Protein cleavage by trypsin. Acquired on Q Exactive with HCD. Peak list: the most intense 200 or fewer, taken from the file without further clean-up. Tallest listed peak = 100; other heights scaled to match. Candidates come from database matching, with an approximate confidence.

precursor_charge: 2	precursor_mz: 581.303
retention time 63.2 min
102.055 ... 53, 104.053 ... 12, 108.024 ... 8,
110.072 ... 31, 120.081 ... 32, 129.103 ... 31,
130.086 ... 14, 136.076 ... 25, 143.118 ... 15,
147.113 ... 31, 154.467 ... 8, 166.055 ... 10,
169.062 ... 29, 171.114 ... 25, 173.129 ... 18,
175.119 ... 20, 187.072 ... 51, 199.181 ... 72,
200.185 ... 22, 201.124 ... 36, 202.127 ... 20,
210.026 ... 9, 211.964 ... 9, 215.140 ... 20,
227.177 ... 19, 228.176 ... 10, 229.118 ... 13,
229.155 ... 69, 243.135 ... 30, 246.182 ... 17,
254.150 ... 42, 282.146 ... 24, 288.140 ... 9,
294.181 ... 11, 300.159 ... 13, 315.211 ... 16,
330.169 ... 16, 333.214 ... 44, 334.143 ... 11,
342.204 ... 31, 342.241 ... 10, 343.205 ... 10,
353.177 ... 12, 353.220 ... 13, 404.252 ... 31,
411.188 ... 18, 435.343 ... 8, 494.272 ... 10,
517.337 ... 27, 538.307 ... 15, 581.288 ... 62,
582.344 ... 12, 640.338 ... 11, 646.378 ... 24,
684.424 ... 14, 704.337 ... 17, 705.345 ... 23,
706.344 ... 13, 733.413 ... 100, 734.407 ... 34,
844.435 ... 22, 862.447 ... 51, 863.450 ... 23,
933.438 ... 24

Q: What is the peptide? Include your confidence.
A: EGLESELASVK (confident, 99%)

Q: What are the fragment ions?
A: a1 (102.055), y1-H2O (129.103), y1-NH3 (130.086), internal GL-CO (143.118), y1 (147.113), b2-H2O (169.062), internal GL (171.114), b2 (187.072), internal LE-CO (215.140), y2-NH3 (229.155), internal LE (243.135), y2 (246.182), b3-H2O (282.146), b3 (300.159), internal LES (330.169), y3 (333.214), y4 (404.252), b4-H2O (411.188), y5 (517.337), y6 (646.378), y7 (733.413), y8 (862.447), y8 M+1 (863.450)

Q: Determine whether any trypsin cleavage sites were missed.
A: None were missed.

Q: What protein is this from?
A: Carbohydrate binding module family 25 domain-containing protein (AXG93_1712s1580, A0A176VYV4), residues 1065 to 1075 (not unique: other genes encoding it, 1).

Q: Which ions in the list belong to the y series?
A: y1, y2, y3, y4, y5, y6, y7 and y8.